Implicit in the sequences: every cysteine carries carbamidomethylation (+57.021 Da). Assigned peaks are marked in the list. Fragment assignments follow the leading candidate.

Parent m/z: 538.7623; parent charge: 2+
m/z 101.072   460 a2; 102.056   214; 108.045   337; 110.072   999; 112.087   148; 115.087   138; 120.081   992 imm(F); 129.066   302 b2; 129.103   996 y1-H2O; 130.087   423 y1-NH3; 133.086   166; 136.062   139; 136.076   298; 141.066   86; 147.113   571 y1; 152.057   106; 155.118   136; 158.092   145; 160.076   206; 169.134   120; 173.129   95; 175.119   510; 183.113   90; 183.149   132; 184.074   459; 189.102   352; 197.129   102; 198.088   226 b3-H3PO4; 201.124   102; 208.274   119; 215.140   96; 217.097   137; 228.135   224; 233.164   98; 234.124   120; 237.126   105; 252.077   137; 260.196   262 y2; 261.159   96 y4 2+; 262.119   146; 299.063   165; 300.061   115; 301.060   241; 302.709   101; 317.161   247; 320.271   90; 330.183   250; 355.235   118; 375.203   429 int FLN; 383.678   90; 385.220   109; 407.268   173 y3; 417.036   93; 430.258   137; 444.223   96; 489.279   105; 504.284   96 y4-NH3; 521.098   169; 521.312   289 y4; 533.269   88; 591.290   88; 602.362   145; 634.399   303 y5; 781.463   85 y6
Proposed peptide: GAS(ph)FLNFLK, probability 0.99
Bonds covered: 7 of 8; Residues whose order the peaks leave open: G1-A2

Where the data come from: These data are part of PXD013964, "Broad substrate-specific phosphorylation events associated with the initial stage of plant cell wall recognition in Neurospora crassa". The sample was obtained from Neurospora crassa. Conditions of this sample: strain: FGSC 2489; genotype: wild type; medium: Vogel's salts, pre-grown on 2% sucrose; treatment: D-xylose; dose: 2 mM; time: 2 minute; extract: IMAC phosphopeptide enrichment. Recorded on Q Exactive.